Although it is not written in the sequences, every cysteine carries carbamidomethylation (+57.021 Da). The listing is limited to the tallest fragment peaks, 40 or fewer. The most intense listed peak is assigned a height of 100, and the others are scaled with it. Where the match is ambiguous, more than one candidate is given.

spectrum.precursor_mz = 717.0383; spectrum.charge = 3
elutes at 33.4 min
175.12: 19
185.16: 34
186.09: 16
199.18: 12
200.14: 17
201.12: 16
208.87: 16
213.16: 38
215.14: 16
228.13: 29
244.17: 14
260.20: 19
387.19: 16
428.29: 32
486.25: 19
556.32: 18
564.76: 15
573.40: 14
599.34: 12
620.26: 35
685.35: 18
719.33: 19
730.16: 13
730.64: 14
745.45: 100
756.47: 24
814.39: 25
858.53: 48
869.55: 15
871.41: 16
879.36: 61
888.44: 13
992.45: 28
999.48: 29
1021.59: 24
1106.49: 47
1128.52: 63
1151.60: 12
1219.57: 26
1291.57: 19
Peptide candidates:
1) KGQLEEEGQEYLGDTLVIK [firm, 99%]
Modified residues: none; Formula: C94H153N23O34; Calculated mass: 2148.0950 Da; Mass error: -0.9 ppm; Matched intensity: 52%; Cleavages seen: 10 of 18; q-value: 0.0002; From protein: Uncharacterized protein (PMEA_00006606, A0AAU9WKM4); Location: 44-62; Neutral mass: 2148.093 Da; Residues whose order the peaks leave open: K1-E5, G13-D14, T15-V17, I18-K19
Assigned peaks: int LV-CO at 185.16; int GQ at 186.09; int LV at 213.16; int TL at 215.14; y2 at 260.20; int LGDT at 387.19; b5 at 556.32; b10^2 at 564.76; y5 at 573.40; b6 at 685.35; y7 at 745.45; b7 at 814.39; y8 at 858.53; b8 at 871.41; b9 at 999.48; y9 at 1021.59; b10 at 1128.52; b11 at 1291.57

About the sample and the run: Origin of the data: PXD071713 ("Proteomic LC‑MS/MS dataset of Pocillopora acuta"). Species: Pocillopora acuta. Experimental condition: material: whole larvae (pool of 10); time: stage 4 settler. Cleaved with trypsin. Measured on Q Exactive HF (HCD).